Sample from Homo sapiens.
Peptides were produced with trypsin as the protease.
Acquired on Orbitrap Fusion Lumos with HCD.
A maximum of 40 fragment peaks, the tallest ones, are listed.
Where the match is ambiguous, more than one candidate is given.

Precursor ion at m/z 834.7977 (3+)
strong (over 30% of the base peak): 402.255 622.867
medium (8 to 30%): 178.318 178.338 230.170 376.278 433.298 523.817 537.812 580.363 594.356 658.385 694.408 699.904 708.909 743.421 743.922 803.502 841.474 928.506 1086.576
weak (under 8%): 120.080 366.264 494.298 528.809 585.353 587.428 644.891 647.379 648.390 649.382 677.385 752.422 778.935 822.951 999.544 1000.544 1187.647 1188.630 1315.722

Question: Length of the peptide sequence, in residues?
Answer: Number of residues: 18.

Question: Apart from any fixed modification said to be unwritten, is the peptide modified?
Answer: Yes. Modification entry: a TMT 6/10/11-plex tag on the N-terminus, a TMT 6/10/11-plex tag on K1 and a TMT 6/10/11-plex tag on K18.

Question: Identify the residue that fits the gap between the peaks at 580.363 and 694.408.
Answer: The observed gap, 114.045, agrees with the residue mass of asparagine (N), 114.043.

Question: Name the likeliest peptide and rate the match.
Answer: (tmt)-K(tmt)TDPSSLGATSASFNFGK(tmt), very high

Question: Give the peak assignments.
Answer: imm F (120.080) | whole tag (230.170) | y1 (376.278) | b3^2+ (402.255) | y2 (433.298) | b5^2+ (494.298) | b6-18^2+ (528.809) | b6^2+ (537.812) | y3 (580.363) | b7-18^2+ (585.353) | b1 (587.428) | b7^2+ (594.356) | b8^2+ (622.867) | b9-18^2+ (649.382) | b9^2+ (658.385) | y4-17 (677.385) | y4 (694.408) | b10-18^2+ (699.904) | b10^2+ (708.909) | b11-18^2+ (743.421) | b11-18^2+ 13C (743.922) | b11^2+ (752.422) | b12-18^2+ (778.935) | b3 (803.502) | b13-17^2+ (822.951) | y5 (841.474) | y6 (928.506) | y7 (999.544) | y7 13C (1000.544) | y8 (1086.576)

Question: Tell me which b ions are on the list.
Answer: b1, b3, b5, b6, b7, b8, b9, b10 and b11.

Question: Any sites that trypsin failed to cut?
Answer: 1 found, after K1.

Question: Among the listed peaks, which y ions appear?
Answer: y1, y2, y3, y4, y5, y6, y7 and y8.